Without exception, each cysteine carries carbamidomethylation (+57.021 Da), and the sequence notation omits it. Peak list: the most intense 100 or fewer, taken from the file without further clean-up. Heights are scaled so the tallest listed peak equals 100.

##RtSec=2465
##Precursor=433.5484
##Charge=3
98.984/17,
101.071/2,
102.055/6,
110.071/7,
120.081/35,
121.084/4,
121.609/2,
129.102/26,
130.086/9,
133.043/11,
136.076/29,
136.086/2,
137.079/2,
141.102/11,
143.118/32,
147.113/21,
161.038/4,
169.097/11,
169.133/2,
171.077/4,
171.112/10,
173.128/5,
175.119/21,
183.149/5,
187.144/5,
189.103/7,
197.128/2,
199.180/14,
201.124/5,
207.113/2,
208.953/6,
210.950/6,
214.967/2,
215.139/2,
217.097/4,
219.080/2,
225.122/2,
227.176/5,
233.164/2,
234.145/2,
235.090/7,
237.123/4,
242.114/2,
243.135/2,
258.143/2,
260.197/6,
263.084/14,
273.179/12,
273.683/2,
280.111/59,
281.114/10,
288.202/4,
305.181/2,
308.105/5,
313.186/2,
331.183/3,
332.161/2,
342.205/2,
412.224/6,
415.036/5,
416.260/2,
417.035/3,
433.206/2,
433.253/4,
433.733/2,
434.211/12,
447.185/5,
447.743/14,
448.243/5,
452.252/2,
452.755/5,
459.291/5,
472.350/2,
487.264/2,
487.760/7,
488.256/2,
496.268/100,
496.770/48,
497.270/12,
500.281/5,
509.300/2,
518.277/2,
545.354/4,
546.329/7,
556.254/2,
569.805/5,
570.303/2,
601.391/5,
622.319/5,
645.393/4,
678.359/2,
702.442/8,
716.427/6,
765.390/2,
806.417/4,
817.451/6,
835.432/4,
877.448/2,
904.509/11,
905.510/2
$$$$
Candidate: CFPAYDTLRR
Reliability: 99%
Modified residues: only the fixed ones; Error: -0.3 ppm; Backbone bonds with an ion: 6 of 9; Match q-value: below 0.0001; Protein match: Trans-1,2-dihydrobenzene-1,2-diol dehydrogenase (100117805, A0A7M7G8Z9); Location: 128-137; Species: Nasonia vitripennis; Observed mass: 1297.623 Da; Residues the ladder does not order: Y5-D6, T7-R9
Peak identities: [(120.081, "Imm-F"), (121.084, "Imm-F M+1"), (133.043, "a1"), (136.076, "Imm-Y"), (137.079, "Imm-Y M+1"), (141.102, "internal PA-28"), (169.097, "internal PA"), (175.119, "y1"), (187.144, "internal TL-28"), (197.128, "internal TL-18"), (215.139, "internal TL"), (273.179, "y4^2+"), (273.683, "y4^2+ M+1"), (280.111, "a2"), (281.114, "a2 M+1"), (308.105, "b2"), (331.183, "y8^3+"), (332.161, "internal PAY"), (412.224, "y6^2+"), (447.185, "internal PAYD"), (447.743, "y7^2+"), (448.243, "y7^2+ M+1"), (487.264, "y8-18^2+"), (487.760, "y8-17^2+"), (496.268, "y8^2+"), (496.770, "y8^2+ M+1"), (497.270, "y8^2+ M+2"), (545.354, "y4"), (569.805, "y9^2+"), (570.303, "y9^2+ M+1"), (806.417, "y6-17"), (877.448, "y7-17")]
Looks chimeric with: GLLLSTAVSPSKK, charge 3, m/z 434.27; its peaks: y1 147.113, b2 171.112, y4 459.291, y6 645.393, y7 716.427, y9 904.509

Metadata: Organism: Nasonia vitripennis. Proteins were digested with trypsin. Analysis was carried out on Q Exactive HF.